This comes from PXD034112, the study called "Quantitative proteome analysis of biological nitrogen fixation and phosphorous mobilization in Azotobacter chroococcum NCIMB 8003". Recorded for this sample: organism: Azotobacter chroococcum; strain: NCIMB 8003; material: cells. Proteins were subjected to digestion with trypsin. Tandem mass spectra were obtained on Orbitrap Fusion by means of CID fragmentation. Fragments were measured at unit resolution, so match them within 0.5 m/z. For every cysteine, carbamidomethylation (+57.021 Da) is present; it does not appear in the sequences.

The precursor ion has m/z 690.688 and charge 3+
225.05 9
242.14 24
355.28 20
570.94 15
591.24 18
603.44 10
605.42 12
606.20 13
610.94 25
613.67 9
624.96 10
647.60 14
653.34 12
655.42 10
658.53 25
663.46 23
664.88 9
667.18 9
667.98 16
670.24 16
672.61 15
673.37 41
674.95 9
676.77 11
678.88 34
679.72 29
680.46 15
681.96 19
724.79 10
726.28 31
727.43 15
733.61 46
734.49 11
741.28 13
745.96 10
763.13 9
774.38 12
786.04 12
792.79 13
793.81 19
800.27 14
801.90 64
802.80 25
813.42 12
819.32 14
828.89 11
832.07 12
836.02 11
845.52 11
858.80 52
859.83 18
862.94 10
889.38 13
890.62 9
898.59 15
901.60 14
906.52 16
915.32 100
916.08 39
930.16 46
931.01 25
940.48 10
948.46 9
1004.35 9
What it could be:
1. LQLIHPLDHNYYEVCR, 99%
Modified residues: only the fixed ones
Elemental formula: C93H140N26O26S
Calculated monoisotopic mass: 2069.0153 Da
Matched intensity: 34%
Identified fragments:
225.05 9 unassigned
242.14 24 b(2)
355.28 20 b(3)
570.94 15 y(8)++
591.24 18 b(10)++
603.44 10 unassigned
605.42 12 b(5)
606.20 13 unassigned
610.94 25 unassigned
613.67 9 unassigned
624.96 10 unassigned
647.60 14 unassigned
653.34 12 unassigned
655.42 10 unassigned
658.53 25 unassigned
663.46 23 unassigned
664.88 9 unassigned
667.18 9 unassigned
667.98 16 unassigned
670.24 16 unassigned
672.61 15 unassigned
673.37 41 unassigned
674.95 9 unassigned
676.77 11 unassigned
678.88 34 unassigned
679.72 29 unassigned
680.46 15 unassigned
681.96 19 unassigned
724.79 10 unassigned
726.28 31 y(5)
727.43 15 y(5) M+1
733.61 46 y(11)++
734.49 11 unassigned
741.28 13 unassigned
745.96 10 unassigned
763.13 9 unassigned
774.38 12 unassigned
786.04 12 unassigned
792.79 13 unassigned
793.81 19 unassigned
800.27 14 unassigned
801.90 64 y(12)++
802.80 25 unassigned
813.42 12 unassigned
819.32 14 unassigned
828.89 11 unassigned
832.07 12 unassigned
836.02 11 unassigned
845.52 11 unassigned
858.80 52 y(13)++
859.83 18 unassigned
862.94 10 unassigned
889.38 13 y(6)
890.62 9 unassigned
898.59 15 unassigned
901.60 14 unassigned
906.52 16 unassigned
915.32 100 y(14)++
916.08 39 unassigned
930.16 46 unassigned
931.01 25 unassigned
940.48 10 unassigned
948.46 9 b(15)++
1004.35 9 unassigned